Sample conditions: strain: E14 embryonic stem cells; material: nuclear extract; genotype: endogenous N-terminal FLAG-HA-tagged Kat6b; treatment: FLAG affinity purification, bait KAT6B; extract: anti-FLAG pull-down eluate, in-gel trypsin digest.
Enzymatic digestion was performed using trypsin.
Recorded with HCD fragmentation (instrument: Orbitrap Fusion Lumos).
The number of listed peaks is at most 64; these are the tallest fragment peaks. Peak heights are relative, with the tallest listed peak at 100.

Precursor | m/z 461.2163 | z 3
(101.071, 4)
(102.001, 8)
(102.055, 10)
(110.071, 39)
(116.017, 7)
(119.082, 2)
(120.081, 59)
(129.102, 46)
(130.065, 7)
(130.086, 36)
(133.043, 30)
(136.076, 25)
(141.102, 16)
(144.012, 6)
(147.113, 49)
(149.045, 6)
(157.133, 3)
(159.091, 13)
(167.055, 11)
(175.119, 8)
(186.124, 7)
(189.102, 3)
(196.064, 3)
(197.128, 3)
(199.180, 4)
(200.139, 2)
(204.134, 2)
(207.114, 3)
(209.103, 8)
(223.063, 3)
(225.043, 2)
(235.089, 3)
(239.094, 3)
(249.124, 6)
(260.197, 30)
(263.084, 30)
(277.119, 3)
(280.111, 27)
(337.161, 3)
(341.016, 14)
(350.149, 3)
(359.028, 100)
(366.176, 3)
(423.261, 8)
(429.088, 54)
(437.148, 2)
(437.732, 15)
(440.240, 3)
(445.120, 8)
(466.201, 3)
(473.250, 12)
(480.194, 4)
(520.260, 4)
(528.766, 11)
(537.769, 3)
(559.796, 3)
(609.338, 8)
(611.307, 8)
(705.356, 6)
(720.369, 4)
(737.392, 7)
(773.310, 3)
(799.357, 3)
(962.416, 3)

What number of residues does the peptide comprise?
Residue count: 10.

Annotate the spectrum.
101.071 is imm(Q) | 102.055 is imm(E) | 110.071 is imm(H) | 120.081 is imm(F) | 129.102 is y1-H2O | 130.086 is y1-NH3 | 133.043 is a1 | 136.076 is imm(Y) | 147.113 is y1 | 159.091 is imm(W) | 209.103 is internal-AH | 249.124 is internal-FE-CO | 260.197 is y2 | 277.119 is internal-FE | 280.111 is a2 | 337.161 is internal-AHQ | 350.149 is internal-WY | 423.261 is y3 | 437.148 is b3 | 437.732 is y6++ | 466.201 is internal-EAHQ | 473.250 is y7++ | 480.194 is b7++ | 528.766 is y8-H2O++ | 537.769 is y8++ | 609.338 is y4 | 611.307 is y9++ | 720.369 is y5-NH3 | 737.392 is y5 | 773.310 is b6

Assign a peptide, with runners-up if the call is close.
C[+57.0215]FEAHQWYLK
Certainty: 0.99

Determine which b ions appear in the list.
b3, b6 and b7.

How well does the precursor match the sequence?
Calc. m/z 461.2168, error -1.0 ppm.